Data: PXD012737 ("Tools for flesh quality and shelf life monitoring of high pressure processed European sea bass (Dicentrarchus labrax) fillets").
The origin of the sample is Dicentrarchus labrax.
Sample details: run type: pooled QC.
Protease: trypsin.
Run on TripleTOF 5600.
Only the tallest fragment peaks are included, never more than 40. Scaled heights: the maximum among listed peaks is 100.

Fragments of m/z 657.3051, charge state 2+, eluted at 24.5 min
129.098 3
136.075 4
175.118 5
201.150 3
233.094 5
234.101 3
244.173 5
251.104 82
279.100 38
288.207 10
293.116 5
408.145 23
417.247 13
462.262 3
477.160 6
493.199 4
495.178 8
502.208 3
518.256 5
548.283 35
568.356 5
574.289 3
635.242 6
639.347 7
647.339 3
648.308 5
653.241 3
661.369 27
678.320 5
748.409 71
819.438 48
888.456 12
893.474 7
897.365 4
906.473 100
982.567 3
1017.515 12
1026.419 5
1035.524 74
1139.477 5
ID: DYESASLMEIR
Conf.: secure
Mods: none | Elemental formula: C55H88N14O21S | Intensity explained: 90% | Precursor neutral mass: 1312.596 Da
Ion assignments:
175.118,y1
288.207,y2
417.247,y3
548.283,y4
661.369,y5
748.409,y6
819.438,y7
906.473,y8
1035.524,y9
518.256,y9++
279.100,b2
408.145,b3
495.178,b4
653.241,b6
897.365,b8
1026.419,b9
1139.477,b10
888.456,y8-H2O
1017.515,y9-H2O
477.160,b4-H2O
635.242,b6-H2O
251.104,a2
648.308,p-H2O++
293.116,internal YE
136.075,immonium Y